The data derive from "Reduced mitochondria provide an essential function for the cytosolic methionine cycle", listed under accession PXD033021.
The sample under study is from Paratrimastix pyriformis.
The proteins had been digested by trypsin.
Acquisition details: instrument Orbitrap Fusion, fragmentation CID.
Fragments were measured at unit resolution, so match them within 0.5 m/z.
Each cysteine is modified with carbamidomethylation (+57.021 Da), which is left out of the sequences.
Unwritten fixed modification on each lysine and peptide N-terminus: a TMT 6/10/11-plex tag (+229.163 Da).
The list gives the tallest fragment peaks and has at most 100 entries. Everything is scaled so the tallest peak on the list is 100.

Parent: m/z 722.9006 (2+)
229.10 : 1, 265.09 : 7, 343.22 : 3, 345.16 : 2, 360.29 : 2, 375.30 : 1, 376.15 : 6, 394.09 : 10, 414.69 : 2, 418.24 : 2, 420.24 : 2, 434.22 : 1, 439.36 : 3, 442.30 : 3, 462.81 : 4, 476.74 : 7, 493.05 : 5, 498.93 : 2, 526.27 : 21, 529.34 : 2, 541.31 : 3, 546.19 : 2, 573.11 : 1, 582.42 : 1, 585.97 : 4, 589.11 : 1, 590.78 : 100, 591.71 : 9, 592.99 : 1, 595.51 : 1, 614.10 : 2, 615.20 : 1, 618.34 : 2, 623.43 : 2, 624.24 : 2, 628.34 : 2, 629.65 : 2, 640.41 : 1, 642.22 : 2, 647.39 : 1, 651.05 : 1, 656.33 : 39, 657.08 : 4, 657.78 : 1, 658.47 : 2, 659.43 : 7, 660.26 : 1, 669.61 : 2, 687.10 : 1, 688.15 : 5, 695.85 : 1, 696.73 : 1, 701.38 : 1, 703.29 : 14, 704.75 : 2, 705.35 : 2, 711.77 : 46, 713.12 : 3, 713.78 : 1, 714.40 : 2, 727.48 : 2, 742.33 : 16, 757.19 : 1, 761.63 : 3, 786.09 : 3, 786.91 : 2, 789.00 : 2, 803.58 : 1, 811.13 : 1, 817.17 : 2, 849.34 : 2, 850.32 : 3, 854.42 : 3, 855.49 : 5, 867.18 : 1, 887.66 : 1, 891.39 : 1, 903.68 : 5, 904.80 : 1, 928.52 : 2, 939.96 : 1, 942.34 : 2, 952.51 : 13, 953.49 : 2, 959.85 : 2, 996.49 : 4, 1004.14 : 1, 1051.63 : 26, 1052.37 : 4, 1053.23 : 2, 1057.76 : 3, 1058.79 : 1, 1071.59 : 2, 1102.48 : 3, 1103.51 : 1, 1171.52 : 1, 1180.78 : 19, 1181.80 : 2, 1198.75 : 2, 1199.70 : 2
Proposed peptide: IVVSNPIVEMD
Match confidence: 0.99
Next best: none close
Chemical formula: C61[13C]4H110N13[15N]O20S
Theoretical neutral mass: 1443.7846 Da
Intensity explained: 26%
Cleavages seen: 8 of 10
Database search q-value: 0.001
Protein match: Isocitrate dehydrogenase [NADP] (PAPYR_1538, A0ABQ8USP9)
Protein's organism: Paratrimastix pyriformis
Observed mass: 1443.787 Da
Marked peaks:
265.09,y2
394.09,y3
493.05,y4
703.29,y6
1102.48,y10
343.22,b1
442.30,b2
541.31,b3
628.34,b4
742.33,b5
952.51,b7
1051.63,b8
1180.78,b9
376.15,y3-H2O
953.49,b7 iso1
1103.51,y10 iso1
1181.80,b9 iso1